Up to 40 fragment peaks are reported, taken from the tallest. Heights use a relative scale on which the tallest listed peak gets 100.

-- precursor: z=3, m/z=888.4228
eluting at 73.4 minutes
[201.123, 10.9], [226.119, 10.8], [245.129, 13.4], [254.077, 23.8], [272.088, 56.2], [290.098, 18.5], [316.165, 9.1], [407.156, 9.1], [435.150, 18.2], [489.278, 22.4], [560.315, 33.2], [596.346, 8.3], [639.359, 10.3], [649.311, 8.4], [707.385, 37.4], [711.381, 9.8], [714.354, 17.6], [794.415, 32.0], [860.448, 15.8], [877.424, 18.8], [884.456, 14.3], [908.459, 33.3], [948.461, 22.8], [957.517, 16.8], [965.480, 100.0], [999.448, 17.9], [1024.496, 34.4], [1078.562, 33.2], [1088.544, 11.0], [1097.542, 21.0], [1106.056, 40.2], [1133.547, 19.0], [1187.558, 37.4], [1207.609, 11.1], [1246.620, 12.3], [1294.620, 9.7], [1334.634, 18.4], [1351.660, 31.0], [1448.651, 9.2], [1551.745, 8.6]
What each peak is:
mz,ion
489.278,y4
560.315,y5
707.385,y6
794.415,y7
908.459,y8
965.480,y9
1078.562,y10
1207.609,y11
1351.660,y13
1106.056,y21 2+
290.098,b3
1334.634,y13-NH3
1097.542,y21-NH3 2+
272.088,b3-H2O
435.150,b4-H2O
245.129,int(PF)
316.165,int(PFA)
Putative IDs: {"DSSYPFASKESIGSELGNSFASNIR": "almost certain"}
Molecular formula: C115H175N31O42 | Theoretical neutral mass: 2662.2511 Da | Share of listed intensity explained: 60% | Bonds covered: 11 of 24 | Source protein: Zinc finger MYM-type protein 4 (Zmym4, A2A791) | Position in protein: 224-248 | Neutral mass: 2662.247 Da | Order not shown by the fragments: D1-S3, P5-I12, G13-S14, S22-R25
Probable second peptide in the scan: ISENFYFDLNSDSVK, 2+, precursor 889.42. Ions: b2 201.123, y6 649.311, y8 877.424, y9 1024.496, y10 1187.558

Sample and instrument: Material from Mus musculus was analysed. The sample: material: nuclear extract; extract: GFP-trap immunoprecipitate. Protease: trypsin. Acquisition details: instrument Q Exactive HF-X, fragmentation HCD.